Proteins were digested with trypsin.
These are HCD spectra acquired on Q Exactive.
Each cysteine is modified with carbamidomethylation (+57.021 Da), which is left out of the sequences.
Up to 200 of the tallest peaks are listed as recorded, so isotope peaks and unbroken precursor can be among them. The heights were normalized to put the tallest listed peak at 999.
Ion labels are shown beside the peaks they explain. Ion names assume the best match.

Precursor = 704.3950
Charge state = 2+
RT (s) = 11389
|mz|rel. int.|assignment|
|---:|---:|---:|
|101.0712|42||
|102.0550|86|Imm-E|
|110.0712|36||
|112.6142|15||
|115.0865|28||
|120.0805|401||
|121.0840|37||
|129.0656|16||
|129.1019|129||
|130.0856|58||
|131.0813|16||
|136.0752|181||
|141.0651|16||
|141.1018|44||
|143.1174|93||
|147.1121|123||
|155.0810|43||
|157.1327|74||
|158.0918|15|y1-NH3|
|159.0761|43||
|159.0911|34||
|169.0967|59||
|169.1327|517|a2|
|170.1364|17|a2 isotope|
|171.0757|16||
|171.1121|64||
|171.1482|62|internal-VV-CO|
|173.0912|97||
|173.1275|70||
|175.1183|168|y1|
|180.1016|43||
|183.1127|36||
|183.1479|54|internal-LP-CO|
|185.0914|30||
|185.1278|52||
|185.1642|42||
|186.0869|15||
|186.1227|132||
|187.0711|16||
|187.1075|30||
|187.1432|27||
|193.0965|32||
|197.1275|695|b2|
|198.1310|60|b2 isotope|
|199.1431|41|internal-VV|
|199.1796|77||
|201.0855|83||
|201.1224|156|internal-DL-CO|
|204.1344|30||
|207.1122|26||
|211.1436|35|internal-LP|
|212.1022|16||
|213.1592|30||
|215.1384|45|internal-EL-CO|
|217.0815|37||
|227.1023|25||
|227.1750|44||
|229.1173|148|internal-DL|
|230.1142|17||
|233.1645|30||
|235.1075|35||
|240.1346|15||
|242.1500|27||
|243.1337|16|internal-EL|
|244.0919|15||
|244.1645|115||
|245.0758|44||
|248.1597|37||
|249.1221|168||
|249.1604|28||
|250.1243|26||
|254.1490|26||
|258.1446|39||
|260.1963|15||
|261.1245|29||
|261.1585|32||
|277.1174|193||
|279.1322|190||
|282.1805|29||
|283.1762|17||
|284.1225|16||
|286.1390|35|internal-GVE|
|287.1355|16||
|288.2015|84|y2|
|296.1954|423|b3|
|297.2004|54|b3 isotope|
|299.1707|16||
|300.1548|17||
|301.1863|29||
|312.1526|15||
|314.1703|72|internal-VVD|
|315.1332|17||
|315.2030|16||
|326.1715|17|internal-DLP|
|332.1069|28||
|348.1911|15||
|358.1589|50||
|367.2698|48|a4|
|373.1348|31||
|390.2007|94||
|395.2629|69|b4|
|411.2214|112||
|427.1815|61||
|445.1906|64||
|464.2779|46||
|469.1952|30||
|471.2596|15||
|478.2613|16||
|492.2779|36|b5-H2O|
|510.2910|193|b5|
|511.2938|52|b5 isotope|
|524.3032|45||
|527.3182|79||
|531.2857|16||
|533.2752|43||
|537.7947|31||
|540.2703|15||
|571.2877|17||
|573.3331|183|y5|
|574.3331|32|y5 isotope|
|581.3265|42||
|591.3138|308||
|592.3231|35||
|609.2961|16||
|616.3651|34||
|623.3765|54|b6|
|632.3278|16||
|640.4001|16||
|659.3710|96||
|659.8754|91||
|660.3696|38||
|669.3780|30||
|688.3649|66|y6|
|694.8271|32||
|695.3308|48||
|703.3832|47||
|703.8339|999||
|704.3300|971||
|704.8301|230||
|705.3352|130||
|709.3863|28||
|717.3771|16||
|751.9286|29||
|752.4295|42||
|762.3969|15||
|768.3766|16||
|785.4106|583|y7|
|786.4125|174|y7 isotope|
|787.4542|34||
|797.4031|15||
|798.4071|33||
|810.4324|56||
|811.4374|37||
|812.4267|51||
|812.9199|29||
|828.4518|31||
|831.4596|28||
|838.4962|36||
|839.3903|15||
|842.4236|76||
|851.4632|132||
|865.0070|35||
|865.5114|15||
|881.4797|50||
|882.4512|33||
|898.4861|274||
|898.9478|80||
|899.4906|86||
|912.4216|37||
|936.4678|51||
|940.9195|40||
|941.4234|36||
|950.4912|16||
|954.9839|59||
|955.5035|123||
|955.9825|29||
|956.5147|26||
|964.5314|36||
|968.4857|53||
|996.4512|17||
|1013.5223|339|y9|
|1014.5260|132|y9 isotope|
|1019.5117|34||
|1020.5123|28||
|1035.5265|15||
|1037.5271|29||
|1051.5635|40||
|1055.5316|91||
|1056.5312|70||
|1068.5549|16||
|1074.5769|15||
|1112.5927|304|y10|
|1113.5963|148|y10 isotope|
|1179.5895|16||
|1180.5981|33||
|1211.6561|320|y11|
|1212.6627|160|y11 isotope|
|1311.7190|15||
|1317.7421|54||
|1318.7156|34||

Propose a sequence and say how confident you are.
PVVVDLPDGVELR (very strong, 99%)